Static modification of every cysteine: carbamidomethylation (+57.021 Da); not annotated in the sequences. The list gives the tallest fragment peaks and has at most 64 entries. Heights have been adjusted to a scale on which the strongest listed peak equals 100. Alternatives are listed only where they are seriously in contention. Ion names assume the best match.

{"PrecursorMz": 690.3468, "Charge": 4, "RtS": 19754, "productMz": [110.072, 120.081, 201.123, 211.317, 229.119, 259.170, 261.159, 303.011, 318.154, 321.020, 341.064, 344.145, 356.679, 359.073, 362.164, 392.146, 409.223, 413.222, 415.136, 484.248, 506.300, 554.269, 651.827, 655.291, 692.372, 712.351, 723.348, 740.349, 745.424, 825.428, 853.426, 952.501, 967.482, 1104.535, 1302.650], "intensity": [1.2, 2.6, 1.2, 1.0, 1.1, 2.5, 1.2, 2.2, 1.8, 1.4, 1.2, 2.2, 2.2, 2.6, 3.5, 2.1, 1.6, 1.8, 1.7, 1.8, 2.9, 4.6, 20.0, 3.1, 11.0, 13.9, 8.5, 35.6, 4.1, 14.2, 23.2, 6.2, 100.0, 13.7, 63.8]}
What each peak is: imm. H 110.072, imm. F 120.081, VE-CO internal 201.123, VE internal 229.119, FL internal 261.159, VED internal 344.145, b6-NH3++ 362.164, EDF internal 392.146, y8++ 484.248, b5 554.269, y11++ 651.827, a6 712.351, y6 723.348, b6 740.349, b7 853.426, b8 952.501, y8 967.482, y9 1104.535, y11 1302.650
Best hit: ERGPNWIVEDFLPTHPFFVNMGR (very likely)
Theoretical neutral mass: 2757.3486 Da | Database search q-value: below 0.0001 | Protein: Cg8 family protein (BN1205_072080, B9PLQ5) | Species: Toxoplasma gondii | Precursor neutral mass: 2757.358 Da | Order taken from the database: E1-N5, E9-L12, P13-T14, P16-F17, F18-R23

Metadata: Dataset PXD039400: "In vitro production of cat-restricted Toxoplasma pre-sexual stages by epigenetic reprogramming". The study's record names Homo sapiens and Toxoplasma gondii RH. The sample: strain: RH AP2XII-1 mAID / AP2XI-2 mAID; material: infected human foreskin fibroblast cells; genotype: AP2XII-1 and AP2XI-2 conditional double knockdown (auxin-inducible degron); treatment: indole-3-acetic acid (AP2 depletion); time: 48 h; medium: DMEM with 10% fetal bovine serum. Digestion was done with trypsin. The experiment used Q Exactive HF as its mass spectrometer.